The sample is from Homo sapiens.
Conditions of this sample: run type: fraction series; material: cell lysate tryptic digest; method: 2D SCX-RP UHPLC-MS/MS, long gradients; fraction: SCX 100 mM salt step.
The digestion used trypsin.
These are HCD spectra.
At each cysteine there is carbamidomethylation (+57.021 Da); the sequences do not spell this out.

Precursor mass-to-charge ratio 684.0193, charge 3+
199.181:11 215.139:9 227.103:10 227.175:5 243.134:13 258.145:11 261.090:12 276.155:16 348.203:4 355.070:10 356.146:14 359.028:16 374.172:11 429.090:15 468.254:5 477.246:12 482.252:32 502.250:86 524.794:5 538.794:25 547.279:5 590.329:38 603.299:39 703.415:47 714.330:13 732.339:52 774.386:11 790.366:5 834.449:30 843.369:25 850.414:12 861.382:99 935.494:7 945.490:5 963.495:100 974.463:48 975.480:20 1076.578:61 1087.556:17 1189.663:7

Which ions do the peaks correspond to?
963.495	b8
861.382	y7
502.250	y4
1076.578	b9
732.339	y6
974.463	y8
703.415	b6
603.299	y5
590.329	b5
482.252	b8++
834.449	b7
538.794	b9++
843.369	y7-H2O
1087.556	y9
276.155	y2
356.146	internal PEE
243.134	internal EL
714.330	y6-H2O
261.090	internal MQ[Deamidated]
477.246	b4
199.181	internal LI-CO
374.172	internal IMQ[Deamidated]
258.145	y2-H2O
227.103	internal PE
215.139	internal EL-CO
1189.663	b10
227.175	internal LI
945.490	b8-H2O
348.203	b3

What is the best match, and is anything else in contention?
PLHELIMQ[Deamidated]LLEETPEEK
P(correct): 99%

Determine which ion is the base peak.
For m/z 963.495, the assignment is b8: the first 8 residues (PLHELIMQ), charge 1+.